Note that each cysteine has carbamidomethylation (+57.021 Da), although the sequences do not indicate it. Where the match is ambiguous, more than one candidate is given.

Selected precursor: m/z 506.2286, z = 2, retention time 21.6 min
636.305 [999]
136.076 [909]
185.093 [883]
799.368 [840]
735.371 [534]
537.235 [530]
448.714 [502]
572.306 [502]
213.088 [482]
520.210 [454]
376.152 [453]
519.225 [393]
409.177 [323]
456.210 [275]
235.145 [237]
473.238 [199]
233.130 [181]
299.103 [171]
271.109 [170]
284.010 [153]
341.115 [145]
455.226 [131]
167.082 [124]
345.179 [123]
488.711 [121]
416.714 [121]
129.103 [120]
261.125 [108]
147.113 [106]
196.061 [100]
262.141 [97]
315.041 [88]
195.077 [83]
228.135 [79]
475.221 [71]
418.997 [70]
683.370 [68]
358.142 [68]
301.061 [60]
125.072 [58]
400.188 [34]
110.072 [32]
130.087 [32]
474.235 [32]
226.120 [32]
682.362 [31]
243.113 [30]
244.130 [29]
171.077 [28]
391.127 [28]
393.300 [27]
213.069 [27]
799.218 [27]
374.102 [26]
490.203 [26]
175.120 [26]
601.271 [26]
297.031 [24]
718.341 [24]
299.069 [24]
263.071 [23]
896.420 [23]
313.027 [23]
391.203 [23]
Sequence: DPYVQM(ox)DK
Conf.: very strong, 99%
Modified residues: oxidation on M6
Share of listed intensity explained: 79%
Neutral mass: 1010.443 Da
Residues whose order the peaks leave open: none
Labelled peaks:
636.305 [999] (y5)
136.076 [909] (imm Y)
185.093 [883] (a2)
799.368 [840] (y6)
735.371 [534] (y6-CH4SO)
537.235 [530] (y4)
448.714 [502] (y7(2+))
572.306 [502] (y5-CH4SO)
213.088 [482] (b2)
520.210 [454] (y4-NH3)
376.152 [453] (b3)
519.225 [393] (y4-H2O)
409.177 [323] (y3)
456.210 [275] (unassigned)
235.145 [237] (unassigned)
473.238 [199] (y4-CH4SO)
233.130 [181] (internal PY-CO)
299.103 [171] (unassigned)
271.109 [170] (unassigned)
284.010 [153] (unassigned)
341.115 [145] (unassigned)
455.226 [131] (unassigned)
167.082 [124] (unassigned)
345.179 [123] (y3-CH4SO)
488.711 [121] (unassigned)
416.714 [121] (y7-CH4SO(2+))
129.103 [120] (y1-H2O)
261.125 [108] (internal PY)
147.113 [106] (y1)
196.061 [100] (unassigned)
262.141 [97] (y2)
315.041 [88] (unassigned)
195.077 [83] (b2-H2O)
228.135 [79] (internal VQ)
475.221 [71] (b4)
418.997 [70] (unassigned)
683.370 [68] (unassigned)
358.142 [68] (b3-H2O)
301.061 [60] (unassigned)
125.072 [58] (unassigned)
400.188 [34] (y6(2+))
110.072 [32] (unassigned)
130.087 [32] (y1-NH3)
474.235 [32] (unassigned)
226.120 [32] (unassigned)
682.362 [31] (unassigned)
243.113 [30] (unassigned)
244.130 [29] (y2-H2O)
171.077 [28] (unassigned)
391.127 [28] (internal QM(ox)D)
393.300 [27] (unassigned)
213.069 [27] (unassigned)
799.218 [27] (unassigned)
374.102 [26] (unassigned)
490.203 [26] (unassigned)
175.120 [26] (unassigned)
601.271 [26] (unassigned)
297.031 [24] (unassigned)
718.341 [24] (unassigned)
299.069 [24] (unassigned)
263.071 [23] (internal M(ox)D)
896.420 [23] (y7)
313.027 [23] (unassigned)
391.203 [23] (unassigned)

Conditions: Organism: Homo sapiens. Digestion was done with trypsin. Tandem mass spectra were obtained by HCD.